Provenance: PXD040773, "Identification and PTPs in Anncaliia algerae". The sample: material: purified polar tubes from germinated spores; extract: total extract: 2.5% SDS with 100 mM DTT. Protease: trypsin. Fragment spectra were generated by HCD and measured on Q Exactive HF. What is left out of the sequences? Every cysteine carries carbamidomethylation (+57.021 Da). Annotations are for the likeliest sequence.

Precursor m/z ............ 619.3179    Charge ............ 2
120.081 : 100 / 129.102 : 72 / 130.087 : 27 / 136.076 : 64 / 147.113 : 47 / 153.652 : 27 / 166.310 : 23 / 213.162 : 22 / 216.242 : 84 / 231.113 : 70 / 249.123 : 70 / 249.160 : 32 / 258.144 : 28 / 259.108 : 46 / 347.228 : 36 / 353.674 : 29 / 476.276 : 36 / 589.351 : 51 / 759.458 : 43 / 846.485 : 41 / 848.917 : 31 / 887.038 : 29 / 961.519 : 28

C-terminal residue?
That is lysine (K).

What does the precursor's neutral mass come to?
It comes to 1236.621 Da, via (m/z − 1.00728) × 2.

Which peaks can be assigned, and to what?
120.081: Imm-F | 129.102: y1-H2O | 130.087: y1-NH3 | 147.113: y1 | 249.123: a2 | 258.144: int(SGL) | 259.108: b2-H2O | 347.228: y3 | 476.276: y4 | 589.351: y5 | 759.458: y7 | 846.485: y8 | 961.519: y9

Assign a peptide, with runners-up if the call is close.
EFDSGLLESLK (very high)

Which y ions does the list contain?
y1, y3, y4, y5, y7, y8 and y9.